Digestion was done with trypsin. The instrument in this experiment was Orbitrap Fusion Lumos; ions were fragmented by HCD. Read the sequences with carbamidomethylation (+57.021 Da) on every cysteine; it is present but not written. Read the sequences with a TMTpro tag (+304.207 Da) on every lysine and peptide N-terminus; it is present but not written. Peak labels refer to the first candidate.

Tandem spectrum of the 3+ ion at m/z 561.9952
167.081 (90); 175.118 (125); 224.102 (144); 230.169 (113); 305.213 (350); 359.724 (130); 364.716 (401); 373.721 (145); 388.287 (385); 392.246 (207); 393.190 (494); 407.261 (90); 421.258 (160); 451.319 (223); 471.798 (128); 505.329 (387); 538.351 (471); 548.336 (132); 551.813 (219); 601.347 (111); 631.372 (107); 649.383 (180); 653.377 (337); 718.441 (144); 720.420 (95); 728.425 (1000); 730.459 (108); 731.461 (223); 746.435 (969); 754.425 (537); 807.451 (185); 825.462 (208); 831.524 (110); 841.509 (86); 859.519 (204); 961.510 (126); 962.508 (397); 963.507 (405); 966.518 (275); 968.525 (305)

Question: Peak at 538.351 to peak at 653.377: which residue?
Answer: The distance between the peaks is 115.026, which fits the residue mass of aspartate (D), 115.027.

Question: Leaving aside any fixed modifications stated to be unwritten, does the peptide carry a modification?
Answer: No, there is none to report.

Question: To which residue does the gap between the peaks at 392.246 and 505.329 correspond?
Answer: The gap amounts to 113.083; the matching residue is leucine or isoleucine (L/I) at residue mass 113.084.

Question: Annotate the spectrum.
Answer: {"y2 +KS": 538.351, "y3 +D": 653.377, "y4 +T": 754.425, "y5 +A": 825.462, "b1 +S": 392.246, "b2 +L": 505.329, "b5 +GPS": 746.435, "b6 +L": 859.519, "y5-H2O": 807.451, "b5-H2O": 728.425, "b6-H2O": 841.509, "a5": 718.441, "a6": 831.524, "DK internal": 548.336, "TDK-H2O internal": 631.372, "TDK internal": 649.383, "ATDK internal": 720.420, "cleaved tag": 305.213}

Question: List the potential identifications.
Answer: SLGPSLATDKS [0.99]

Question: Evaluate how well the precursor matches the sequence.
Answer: A theoretical m/z of 561.9973 puts the error at -3.7 ppm.